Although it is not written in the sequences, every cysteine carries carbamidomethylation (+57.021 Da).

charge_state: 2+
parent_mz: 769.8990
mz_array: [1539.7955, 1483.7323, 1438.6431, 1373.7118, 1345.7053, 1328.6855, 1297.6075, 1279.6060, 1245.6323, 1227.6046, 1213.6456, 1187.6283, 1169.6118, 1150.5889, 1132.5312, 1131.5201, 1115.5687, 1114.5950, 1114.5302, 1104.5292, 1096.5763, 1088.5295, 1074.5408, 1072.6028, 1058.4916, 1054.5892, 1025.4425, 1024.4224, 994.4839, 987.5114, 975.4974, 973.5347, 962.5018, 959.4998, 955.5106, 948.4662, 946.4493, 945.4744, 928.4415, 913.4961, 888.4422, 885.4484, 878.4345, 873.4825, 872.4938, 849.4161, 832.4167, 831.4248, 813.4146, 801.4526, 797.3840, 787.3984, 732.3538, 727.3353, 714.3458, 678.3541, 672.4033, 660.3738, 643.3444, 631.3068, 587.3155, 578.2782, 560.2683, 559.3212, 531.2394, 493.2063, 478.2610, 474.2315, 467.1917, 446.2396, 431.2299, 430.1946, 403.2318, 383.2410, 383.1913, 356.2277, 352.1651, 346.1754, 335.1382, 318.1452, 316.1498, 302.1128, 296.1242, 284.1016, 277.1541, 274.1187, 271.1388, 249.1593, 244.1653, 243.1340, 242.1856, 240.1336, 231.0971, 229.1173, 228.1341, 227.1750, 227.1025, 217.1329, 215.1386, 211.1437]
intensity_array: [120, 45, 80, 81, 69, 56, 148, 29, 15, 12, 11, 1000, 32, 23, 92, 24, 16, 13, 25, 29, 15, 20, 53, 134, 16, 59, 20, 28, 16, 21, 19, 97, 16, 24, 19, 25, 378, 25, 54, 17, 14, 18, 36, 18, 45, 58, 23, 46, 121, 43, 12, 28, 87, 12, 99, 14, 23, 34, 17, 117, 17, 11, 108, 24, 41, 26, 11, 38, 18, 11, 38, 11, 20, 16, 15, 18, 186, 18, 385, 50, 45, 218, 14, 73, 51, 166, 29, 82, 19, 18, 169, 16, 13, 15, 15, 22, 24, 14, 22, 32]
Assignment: LKPGYLEATVDWF (very high, 99%)
Chemical formula: C75H107N15O20; Mass error: +1.1 ppm; Cleavages seen: 9 of 12; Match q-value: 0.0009; From protein: Inorganic pyrophosphatase (Ppa1, Q9D819); Protein positions: 178-190; Cleavage: one end was not made by the enzyme
Annotation: 242.19 = b2 | 316.15 = int(TVD) | 318.15 = int(PGY) | 352.17 = y2 | 431.23 = int(PGYL) | 446.24 = int(KPGY) | 467.19 = y3 | 478.26 = b9-H2O^2+ | 559.32 = b5 | 560.27 = int(PGYLE) | 631.31 = int(PGYLEA) | 672.40 = b6 | 678.35 = b12-H2O^2+ | 801.45 = b7 | 872.49 = b8 | 973.53 = b9 | 1054.59 = b10-H2O | 1072.60 = b10 | 1169.61 = b11-H2O | 1187.63 = b11 | 1279.61 = y11-H2O | 1297.61 = y11 | 1345.71 = a12 | 1373.71 = b12

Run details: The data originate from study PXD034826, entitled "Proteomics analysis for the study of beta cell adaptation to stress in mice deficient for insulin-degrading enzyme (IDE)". The sample originates from Mus musculus. Islets (~100 per mouse) lysed in RIPA, ethanol-precipitated, reduced/alkylated (TCEP/CAA), trypsin digested; nanoLC on 50 cm C18 column, 180 min gradient, Q Exactive Plus, top-10 data-dependent HCD, triplicate injections. Conditions of this sample: strain: NOD; material: pancreatic islets. Digest: trypsin. Where isotope peaks gave a fragment's charge, it was converted to its singly charged m/z.